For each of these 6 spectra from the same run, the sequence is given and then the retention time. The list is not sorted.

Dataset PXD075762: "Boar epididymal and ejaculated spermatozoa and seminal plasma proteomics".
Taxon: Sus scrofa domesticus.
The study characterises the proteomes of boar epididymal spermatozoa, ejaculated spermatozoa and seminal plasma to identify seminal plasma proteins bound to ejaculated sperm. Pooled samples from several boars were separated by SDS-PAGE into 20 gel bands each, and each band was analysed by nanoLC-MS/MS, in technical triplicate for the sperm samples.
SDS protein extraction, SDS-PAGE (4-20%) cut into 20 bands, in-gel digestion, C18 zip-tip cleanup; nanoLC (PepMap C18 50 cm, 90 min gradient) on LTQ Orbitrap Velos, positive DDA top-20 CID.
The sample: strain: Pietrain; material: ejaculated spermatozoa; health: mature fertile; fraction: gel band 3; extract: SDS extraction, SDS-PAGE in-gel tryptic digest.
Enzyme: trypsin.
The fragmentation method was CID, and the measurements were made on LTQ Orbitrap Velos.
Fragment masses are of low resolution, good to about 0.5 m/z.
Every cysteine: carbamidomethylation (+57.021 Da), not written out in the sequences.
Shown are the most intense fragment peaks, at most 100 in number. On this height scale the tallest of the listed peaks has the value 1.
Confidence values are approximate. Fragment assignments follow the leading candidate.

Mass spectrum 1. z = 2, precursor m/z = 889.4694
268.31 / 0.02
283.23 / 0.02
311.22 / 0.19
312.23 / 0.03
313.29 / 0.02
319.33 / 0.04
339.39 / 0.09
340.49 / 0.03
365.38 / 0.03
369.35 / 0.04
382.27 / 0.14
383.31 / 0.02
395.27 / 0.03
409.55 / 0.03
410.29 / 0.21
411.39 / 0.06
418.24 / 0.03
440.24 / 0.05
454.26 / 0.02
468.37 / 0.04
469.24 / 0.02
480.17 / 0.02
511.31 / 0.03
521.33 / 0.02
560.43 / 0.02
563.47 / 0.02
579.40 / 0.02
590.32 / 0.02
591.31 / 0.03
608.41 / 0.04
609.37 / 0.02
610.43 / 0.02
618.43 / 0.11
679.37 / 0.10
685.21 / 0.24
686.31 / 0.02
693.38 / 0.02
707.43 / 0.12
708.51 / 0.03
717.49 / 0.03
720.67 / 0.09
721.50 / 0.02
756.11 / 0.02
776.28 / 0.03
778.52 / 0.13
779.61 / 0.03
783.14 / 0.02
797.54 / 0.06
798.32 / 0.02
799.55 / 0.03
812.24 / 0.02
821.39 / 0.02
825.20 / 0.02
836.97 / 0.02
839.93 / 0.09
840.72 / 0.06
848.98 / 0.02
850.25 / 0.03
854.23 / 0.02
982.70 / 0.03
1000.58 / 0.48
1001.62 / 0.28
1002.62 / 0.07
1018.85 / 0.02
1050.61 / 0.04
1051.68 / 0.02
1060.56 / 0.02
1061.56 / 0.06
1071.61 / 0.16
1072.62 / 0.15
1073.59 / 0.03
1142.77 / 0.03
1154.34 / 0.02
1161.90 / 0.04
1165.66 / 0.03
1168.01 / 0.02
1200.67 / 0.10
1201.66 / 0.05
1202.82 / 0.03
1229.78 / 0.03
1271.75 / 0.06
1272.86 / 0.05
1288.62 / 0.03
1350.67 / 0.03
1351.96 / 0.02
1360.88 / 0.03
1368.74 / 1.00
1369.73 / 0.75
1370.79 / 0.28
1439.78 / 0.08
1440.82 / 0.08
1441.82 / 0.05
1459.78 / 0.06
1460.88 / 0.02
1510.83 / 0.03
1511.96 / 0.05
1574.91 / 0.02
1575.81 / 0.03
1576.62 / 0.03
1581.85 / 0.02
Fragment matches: 319.33: y3, 418.24: y4, 618.43: y6, 717.49: y7, 1000.58: y10, 1071.61: y11, 1200.67: y12, 1271.75: y13, 1368.74: y14, 685.21: y14(2+), 1439.78: y15, 720.67: y15(2+), 1510.83: y16, 839.93: y18(2+), 268.31: b3, 339.39: b4, 410.29: b5, 707.43: b8, 778.52: b9, 1061.56: b12, 1360.88: b15, 1459.78: b16, 1574.91: b17, 1350.67: y14-H2O, 560.43: b7-H2O, 311.22: a4, 382.27: a5, 679.37: a8, 411.39: b5 M+1, 708.51: b8 M+1, 779.61: b9 M+1, 1001.62: y10 M+1, 1201.66: y12 M+1, 1272.86: y13 M+1, 1369.73: y14 M+1, 1440.82: y15 M+1, 1460.88: b16 M+1
Proposed peptide: VPAAAPAEAPGEVSLVDGK
Conf.: firm
tR = 49.2 min

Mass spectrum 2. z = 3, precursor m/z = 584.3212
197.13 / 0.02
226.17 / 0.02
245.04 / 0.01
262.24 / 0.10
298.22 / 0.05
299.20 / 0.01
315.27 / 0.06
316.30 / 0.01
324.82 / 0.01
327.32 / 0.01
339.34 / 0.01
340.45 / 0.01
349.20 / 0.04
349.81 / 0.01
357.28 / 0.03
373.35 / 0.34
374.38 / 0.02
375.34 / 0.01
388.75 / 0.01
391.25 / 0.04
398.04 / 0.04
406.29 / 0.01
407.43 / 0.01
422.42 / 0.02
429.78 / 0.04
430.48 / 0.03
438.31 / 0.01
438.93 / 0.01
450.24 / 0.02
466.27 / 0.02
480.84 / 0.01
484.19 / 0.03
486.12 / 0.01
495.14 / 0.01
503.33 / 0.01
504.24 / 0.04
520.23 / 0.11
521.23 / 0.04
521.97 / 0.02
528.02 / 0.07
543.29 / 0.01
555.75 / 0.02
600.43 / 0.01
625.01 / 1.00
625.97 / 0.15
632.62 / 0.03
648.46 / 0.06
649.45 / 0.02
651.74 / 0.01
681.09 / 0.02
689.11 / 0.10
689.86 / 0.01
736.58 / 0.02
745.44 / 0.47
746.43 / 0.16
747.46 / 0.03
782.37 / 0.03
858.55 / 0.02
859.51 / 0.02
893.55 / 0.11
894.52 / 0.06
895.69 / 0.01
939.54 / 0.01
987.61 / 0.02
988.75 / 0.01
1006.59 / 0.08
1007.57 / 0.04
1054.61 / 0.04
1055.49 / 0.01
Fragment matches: 262.24: y2, 391.25: y3, 520.23: y4, 648.46: y5, 745.44: y6, 373.35: y6(2+), 858.55: y7, 429.78: y7(2+), 1054.61: y9, 528.02: y9(2+), 625.01: y11(2+), 689.11: y12(2+), 349.20: b6(2+), 398.04: b7(2+), 893.55: b8, 1006.59: b9, 357.28: b3-H2O, 521.23: y4 M+1, 649.45: y5 M+1, 746.43: y6 M+1, 859.51: y7 M+1, 894.52: b8 M+1, 1007.57: b9 M+1, 1055.49: y9 M+1
Proposed peptide: STWKPPPVIPKEESR
Conf.: firm
tR = 34.6 min

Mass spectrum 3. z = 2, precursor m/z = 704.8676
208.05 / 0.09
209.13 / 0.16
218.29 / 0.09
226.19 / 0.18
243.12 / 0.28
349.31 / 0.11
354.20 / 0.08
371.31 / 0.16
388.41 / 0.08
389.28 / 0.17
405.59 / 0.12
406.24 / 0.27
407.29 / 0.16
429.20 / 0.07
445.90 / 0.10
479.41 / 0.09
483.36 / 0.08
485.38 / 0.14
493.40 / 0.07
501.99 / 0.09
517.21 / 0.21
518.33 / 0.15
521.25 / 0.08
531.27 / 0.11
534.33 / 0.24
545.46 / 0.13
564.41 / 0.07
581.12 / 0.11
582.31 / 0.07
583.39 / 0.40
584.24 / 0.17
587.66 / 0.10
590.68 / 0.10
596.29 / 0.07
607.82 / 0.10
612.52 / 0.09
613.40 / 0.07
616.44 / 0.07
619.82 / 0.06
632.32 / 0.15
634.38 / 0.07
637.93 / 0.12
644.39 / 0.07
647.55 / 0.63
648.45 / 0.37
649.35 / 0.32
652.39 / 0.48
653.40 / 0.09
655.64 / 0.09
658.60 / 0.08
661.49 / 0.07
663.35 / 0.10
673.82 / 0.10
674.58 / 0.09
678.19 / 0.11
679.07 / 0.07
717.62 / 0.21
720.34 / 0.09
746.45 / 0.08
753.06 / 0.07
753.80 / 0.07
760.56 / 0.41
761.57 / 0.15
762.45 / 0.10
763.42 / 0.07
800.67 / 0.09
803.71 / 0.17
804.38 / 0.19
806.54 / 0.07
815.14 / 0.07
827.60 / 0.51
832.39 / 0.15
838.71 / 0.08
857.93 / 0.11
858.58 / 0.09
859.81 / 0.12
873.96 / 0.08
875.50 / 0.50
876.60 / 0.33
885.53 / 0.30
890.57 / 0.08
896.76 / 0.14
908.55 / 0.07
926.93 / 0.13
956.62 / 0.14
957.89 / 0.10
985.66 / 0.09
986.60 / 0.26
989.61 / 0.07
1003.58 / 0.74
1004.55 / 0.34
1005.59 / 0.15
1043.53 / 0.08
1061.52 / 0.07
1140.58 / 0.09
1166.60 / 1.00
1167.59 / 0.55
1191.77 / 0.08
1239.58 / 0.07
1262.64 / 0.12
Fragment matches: 218.29: y2, 349.31: y3, 647.55: y6, 760.56: y7, 875.50: y8, 1003.58: y9, 1166.60: y10, 243.12: b2, 406.24: b3, 989.61: b8, 1191.77: b10, 1262.64: b11, 493.40: y9-H2O(2+), 226.19: b2-NH3, 389.28: b3-NH3, 632.32: b5-NH3, 1043.53: b9-NH3, 517.21: b4-NH3 or y5-NH3, 534.33: y5 or b4, 858.58: b7-NH3 or y8-NH3, 761.57: y7 M+1, 876.60: y8 M+1, 1004.55: y9 M+1, 1167.59: y10 M+1
Proposed peptide: NKYQDILNAMAK
Conf.: firm
tR = 53.1 min

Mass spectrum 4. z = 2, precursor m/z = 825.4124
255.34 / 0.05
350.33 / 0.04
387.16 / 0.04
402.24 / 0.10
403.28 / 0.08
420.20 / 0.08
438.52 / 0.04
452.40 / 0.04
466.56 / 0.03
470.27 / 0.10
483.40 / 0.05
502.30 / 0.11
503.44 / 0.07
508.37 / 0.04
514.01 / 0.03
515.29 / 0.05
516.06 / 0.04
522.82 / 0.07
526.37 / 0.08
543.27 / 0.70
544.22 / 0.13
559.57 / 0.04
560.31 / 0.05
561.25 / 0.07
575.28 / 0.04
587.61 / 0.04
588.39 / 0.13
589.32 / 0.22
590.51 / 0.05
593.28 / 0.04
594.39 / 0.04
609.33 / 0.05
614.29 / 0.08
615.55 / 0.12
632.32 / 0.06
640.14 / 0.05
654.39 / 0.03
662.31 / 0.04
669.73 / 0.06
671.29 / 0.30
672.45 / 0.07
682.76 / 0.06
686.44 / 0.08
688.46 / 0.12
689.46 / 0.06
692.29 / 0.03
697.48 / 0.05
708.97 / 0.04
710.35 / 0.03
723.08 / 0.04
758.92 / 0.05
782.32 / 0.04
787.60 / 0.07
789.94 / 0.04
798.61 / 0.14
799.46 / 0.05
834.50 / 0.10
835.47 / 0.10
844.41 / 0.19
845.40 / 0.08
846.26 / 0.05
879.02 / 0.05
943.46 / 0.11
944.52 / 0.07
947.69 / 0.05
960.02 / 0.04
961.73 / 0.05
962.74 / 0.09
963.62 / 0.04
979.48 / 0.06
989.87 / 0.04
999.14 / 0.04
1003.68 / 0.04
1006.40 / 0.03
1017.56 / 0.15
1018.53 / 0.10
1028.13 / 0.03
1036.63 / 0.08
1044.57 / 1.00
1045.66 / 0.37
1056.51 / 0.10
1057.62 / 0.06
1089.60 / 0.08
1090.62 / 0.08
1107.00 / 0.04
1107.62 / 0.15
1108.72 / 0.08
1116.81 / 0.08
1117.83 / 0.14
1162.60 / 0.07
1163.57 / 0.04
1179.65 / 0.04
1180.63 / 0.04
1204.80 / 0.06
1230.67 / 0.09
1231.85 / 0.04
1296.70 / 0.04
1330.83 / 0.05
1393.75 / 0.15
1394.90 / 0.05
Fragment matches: 543.27: y5, 671.29: y6, 834.50: y7, 1044.57: y9, 1230.67: y10, 1393.75: y11, 420.20: b3, 979.48: b7, 1107.62: b8, 1204.80: b9, 526.37: y5-NH3, 654.39: y6-NH3, 688.46: y11-H2O(2+), 402.24: b3-H2O, 588.39: b4-H2O, 589.32: b4-NH3, 686.44: b5-NH3, 798.61: b6-H2O, 1089.60: b8-H2O, 544.22: y5 M+1, 590.51: b4-NH3 M+1, 672.45: y6 M+1, 1045.66: y9 M+1, 1108.72: b8 M+1, 1231.85: y10 M+1, 1394.90: y11 M+1
Proposed peptide: QQYWPLYQPPSSR
Conf.: good
tR = 60.8 min

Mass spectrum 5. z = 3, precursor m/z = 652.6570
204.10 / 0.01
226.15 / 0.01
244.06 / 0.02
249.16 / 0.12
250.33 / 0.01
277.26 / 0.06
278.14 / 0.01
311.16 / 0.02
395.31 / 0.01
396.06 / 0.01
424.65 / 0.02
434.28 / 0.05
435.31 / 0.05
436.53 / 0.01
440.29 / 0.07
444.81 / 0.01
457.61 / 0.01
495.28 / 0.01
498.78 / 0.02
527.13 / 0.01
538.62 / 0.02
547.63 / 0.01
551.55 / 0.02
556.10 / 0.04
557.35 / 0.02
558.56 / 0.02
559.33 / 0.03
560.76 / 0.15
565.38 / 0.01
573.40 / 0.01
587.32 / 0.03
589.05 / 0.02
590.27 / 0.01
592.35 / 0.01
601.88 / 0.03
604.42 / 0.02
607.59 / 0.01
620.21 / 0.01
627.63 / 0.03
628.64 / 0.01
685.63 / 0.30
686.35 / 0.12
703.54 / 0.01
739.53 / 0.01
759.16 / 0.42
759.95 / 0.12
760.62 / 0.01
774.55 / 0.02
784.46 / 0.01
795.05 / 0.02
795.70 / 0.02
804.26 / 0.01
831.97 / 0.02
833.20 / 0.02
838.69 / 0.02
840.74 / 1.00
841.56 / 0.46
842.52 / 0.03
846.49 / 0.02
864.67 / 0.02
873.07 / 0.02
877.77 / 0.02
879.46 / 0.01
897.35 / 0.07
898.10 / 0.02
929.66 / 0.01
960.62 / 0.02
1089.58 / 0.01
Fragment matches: 434.28: y7(2+), 498.78: y8(2+), 556.10: y9(2+), 685.63: y11(2+), 759.16: y12(2+), 840.74: y13(2+), 560.76: y13(3+), 897.35: y14(2+), 277.26: b2, 440.29: b3, 587.32: b4, 686.35: b5, 249.16: a2, 559.33: a4
Proposed peptide: YLYFVCNEPGRPWVR
Conf.: firm
tR = 60.3 min

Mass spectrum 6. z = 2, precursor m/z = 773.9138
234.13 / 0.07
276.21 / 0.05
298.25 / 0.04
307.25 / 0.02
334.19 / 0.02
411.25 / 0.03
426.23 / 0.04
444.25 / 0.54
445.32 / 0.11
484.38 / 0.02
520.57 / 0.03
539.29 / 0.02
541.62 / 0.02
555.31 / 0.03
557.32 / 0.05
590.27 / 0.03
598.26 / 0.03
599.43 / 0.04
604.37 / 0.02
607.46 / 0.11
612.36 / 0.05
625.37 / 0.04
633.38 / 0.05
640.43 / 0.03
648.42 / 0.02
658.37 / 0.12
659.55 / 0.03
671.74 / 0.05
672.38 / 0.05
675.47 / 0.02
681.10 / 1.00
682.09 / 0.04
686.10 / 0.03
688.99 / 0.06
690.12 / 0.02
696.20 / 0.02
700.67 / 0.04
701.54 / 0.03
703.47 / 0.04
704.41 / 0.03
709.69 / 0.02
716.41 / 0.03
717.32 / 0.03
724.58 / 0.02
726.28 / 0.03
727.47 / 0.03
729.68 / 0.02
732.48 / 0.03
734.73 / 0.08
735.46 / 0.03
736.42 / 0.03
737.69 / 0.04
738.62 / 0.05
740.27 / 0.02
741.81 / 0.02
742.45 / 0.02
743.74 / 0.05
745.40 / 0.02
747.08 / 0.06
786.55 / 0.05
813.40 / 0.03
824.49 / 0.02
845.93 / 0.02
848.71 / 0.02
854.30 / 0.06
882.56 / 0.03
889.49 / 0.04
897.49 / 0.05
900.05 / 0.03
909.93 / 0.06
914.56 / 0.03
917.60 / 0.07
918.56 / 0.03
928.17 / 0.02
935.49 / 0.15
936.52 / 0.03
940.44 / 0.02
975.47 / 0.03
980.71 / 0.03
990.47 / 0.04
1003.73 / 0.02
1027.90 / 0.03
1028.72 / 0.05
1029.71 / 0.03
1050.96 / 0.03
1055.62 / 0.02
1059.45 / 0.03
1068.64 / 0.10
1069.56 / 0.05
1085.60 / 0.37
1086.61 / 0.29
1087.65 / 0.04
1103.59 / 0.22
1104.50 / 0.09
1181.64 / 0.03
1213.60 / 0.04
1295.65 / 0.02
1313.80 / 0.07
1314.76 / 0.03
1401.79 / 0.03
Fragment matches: 234.13: y2, 444.25: y4, 557.32: y5, 658.37: y6, 786.55: y7, 914.56: y8, 1085.60: y10, 1213.60: y11, 607.46: y11(2+), 681.10: y12(2+), 334.19: b3, 633.38: b6, 889.49: b8, 990.47: b9, 1103.59: b10, 1313.80: b12, 426.23: y4-H2O, 640.43: y6-H2O, 897.49: y8-NH3, 1068.64: y10-NH3, 1295.65: b12-H2O, 445.32: y4 M+1, 659.55: y6 M+1, 1069.56: y10-NH3 M+1, 1086.61: y10 M+1, 1104.50: b10 M+1, 1314.76: b12 M+1
Proposed peptide: ADFKGNQQTLPISK
Conf.: firm
tR = 31.4 min